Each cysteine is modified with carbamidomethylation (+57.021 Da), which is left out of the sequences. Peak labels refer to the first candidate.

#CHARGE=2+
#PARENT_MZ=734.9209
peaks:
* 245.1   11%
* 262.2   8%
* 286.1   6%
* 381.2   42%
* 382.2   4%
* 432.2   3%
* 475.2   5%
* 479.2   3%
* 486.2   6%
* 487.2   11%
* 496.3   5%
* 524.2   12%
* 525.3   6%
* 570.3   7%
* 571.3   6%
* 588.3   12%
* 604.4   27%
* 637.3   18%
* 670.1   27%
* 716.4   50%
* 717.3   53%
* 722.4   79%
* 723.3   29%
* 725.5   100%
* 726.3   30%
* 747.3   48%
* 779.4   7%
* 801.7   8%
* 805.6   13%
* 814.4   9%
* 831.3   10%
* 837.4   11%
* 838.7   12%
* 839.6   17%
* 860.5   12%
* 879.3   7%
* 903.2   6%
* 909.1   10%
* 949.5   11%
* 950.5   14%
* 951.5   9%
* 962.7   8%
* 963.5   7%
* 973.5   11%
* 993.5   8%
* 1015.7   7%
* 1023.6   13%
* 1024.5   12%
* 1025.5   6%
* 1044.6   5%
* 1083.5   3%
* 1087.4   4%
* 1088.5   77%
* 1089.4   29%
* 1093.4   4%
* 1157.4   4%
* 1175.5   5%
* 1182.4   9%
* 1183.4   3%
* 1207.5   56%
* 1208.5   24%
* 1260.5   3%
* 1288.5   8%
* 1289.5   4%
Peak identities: 381.2: y3 +SLR[+6.0201], 496.3: y4 +D, 722.4: y6 +LI, 837.4: y7 +D, 950.5: y8 +I, 1207.5: y10 +PC, 262.2: b2 +VR[+6.0201], 747.3: b6, 860.5: b7 +L, 973.5: b8 +I, 487.2: b8^2, 1088.5: b9 +D, 1175.5: b10 +S, 588.3: b10^2, 1288.5: b11 +L, 479.2: y4-NH3, 1093.4: y9-NH3, 245.1: b2-NH3, 604.4: a5 or y10^2, 725.5: precursor-H2O^2, 382.2: y3 13C, 723.3: y6 13C, 951.5: y8 13C, 1089.4: b9 13C, 1208.5: y10 13C, 1289.5: b11 13C
Best match: VR[+6.0201]PCIDLIDSLR[+6.0201]
Probability correct: 99%
Competing matches: none
Chemical formula: C50[13C]12H109N19O19S
Theoretical neutral mass: 1467.8270 Da
Backbone bonds with an ion: 9 of 11
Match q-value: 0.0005
Stretches of unproven order: V1-R2, P3-C4

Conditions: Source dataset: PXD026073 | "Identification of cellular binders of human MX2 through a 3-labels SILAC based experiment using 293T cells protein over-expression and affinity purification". Species: Homo sapiens. Enzyme: trypsin. Run on LTQ Orbitrap Velos. Fragment masses are of low resolution, good to about 0.5 m/z.